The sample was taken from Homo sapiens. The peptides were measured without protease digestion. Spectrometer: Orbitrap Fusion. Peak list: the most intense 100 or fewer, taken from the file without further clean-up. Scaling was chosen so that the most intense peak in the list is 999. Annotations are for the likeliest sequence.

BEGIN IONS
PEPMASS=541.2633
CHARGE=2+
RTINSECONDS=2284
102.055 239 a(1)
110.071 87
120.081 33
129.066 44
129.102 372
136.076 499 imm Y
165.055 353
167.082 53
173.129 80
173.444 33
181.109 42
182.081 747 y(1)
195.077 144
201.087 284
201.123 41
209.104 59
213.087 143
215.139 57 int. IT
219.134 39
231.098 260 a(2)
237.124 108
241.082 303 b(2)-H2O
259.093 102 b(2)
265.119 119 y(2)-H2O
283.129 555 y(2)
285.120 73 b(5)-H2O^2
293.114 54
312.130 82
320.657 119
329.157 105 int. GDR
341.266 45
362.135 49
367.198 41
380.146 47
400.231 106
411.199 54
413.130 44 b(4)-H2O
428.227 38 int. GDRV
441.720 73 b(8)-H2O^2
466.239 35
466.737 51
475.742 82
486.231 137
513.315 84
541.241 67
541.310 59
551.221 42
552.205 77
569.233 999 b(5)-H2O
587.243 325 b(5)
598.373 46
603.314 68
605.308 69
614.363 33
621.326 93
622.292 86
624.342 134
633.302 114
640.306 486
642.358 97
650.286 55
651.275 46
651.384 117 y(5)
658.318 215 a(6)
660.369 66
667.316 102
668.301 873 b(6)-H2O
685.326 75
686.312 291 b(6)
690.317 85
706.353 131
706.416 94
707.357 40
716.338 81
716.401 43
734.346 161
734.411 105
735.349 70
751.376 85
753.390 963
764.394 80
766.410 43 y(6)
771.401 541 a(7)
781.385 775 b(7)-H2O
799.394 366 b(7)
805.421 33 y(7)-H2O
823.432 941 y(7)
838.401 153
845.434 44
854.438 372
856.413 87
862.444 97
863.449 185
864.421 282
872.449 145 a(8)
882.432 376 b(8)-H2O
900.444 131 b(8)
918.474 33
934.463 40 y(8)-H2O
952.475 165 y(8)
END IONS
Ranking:
1. EEGDRVITY (confidence 99%)
Modifications: none
Calculated monoisotopic mass: 1080.5088 Da
Precursor error: +3.0 ppm
Backbone bonds with an ion: 8 of 8
Source protein: Cullin-4A (CUL4A, Q13619)
Residues: 269-277
Species: Homo sapiens
Order not shown by the fragments: none
Likely co-fragmented peptide: REAEFTKSI, 2+, precursor 540.79. Ions: y(2) 219.134, b(4) 486.231, b(5) 633.302, b(6) 734.346, b(7) 862.444